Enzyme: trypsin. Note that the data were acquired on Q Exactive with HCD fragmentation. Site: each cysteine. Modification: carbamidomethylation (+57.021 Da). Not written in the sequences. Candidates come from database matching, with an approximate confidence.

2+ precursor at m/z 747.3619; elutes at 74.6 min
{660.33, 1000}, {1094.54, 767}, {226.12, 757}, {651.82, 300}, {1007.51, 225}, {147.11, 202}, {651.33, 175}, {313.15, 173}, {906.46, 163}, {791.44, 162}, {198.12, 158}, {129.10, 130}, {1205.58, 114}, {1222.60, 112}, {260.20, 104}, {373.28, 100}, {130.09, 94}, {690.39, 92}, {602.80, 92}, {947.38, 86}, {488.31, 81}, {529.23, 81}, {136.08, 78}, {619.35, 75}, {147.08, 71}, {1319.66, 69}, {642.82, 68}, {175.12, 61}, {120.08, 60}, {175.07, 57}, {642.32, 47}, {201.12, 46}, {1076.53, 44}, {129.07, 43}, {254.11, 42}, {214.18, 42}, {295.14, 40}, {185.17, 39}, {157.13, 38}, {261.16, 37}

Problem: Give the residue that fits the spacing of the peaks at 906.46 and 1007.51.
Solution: The peaks are 101.05 apart, matching threonine (T) with residue mass 101.05.

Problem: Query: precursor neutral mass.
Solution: From (m/z − 1.00728) × 2 we get 1492.709 Da.

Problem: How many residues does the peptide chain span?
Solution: It has 14 residues.

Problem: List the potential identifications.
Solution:
#1 SSPQSTDTAMDLLK: almost certain, 99%

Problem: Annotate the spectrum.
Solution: 129.10 -> y1-H2O, 130.09 -> y1-NH3, 147.08 -> a2, 147.11 -> y1, 175.07 -> b2, 198.12 -> internal PQ-CO, 226.12 -> internal PQ, 254.11 -> b3-H2O, 260.20 -> y2, 295.14 -> internal SPQ-H2O, 313.15 -> internal SPQ, 373.28 -> y3, 488.31 -> y4, 529.23 -> internal PQSTD, 602.80 -> y11-H2O^2, 619.35 -> y5, 651.33 -> y12-H2O^2, 651.82 -> y12-NH3^2, 660.33 -> y12^2, 690.39 -> y6, 791.44 -> y7, 906.46 -> y8, 1007.51 -> y9, 1076.53 -> y10-H2O, 1094.54 -> y10, 1205.58 -> y11-NH3, 1222.60 -> y11, 1319.66 -> y12